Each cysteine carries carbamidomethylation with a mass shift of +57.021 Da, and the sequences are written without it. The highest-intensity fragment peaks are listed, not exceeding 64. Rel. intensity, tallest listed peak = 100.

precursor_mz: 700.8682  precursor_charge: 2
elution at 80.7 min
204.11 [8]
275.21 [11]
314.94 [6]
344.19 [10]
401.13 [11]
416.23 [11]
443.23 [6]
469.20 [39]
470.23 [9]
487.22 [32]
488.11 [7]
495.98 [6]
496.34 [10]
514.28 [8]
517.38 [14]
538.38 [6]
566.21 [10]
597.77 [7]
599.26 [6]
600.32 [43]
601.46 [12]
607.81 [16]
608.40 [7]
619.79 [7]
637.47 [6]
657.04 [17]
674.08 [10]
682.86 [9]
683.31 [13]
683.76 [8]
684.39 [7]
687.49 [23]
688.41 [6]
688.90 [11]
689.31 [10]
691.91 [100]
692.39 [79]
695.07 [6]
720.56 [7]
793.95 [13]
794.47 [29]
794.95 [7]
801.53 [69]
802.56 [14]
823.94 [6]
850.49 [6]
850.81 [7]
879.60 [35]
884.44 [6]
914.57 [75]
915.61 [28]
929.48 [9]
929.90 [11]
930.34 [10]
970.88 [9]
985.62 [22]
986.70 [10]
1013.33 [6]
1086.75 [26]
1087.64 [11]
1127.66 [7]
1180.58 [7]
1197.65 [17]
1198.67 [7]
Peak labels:
- y2, 204.11
- y3, 275.21
- y5, 517.38
- y7, 687.49
- y7++, 344.19
- y8, 801.53
- y9, 914.57
- y10, 985.62
- y11, 1086.75
- y12++, 607.81
- b4, 416.23
- b5, 487.22
- b6, 600.32
- b9, 884.44
- b12, 1197.65
- b5-H2O, 469.20
- b12-NH3, 1180.58
- parent-H2O++, 691.91
- b5 M+1, 488.11
- b6 M+1, 601.46
- y7 M+1, 688.41
- y8 M+1, 802.56
- y9 M+1, 915.61
- y10 M+1, 986.70
- y11 M+1, 1087.64
- b12 M+1, 1198.67
Possible sequences:
  DAQTAINGLELAGK [almost certain, 99%]
Mods: none
Formula: C59H101N17O22
Calculated mass: 1399.7307 Da
Intensity explained: 59%
Backbone bonds with an ion: 9 of 13
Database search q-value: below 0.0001
Protein's organism: Prymnesium parvum
Measured neutral mass: 1399.722 Da
Stretches of unproven order: D1-A2, G8-L9, E10-L11, G13-K14

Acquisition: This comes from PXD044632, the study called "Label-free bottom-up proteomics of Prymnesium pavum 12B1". Sample species: Prymnesium parvum. The sample: strain: 12B1; material: lyophilized cell pellet; extract: tryptic peptides (urea/SDS lysate). Digested with trypsin. Spectra were recorded on Orbitrap Fusion using CID fragmentation. MS2 resolution: low (0.5 m/z tolerance).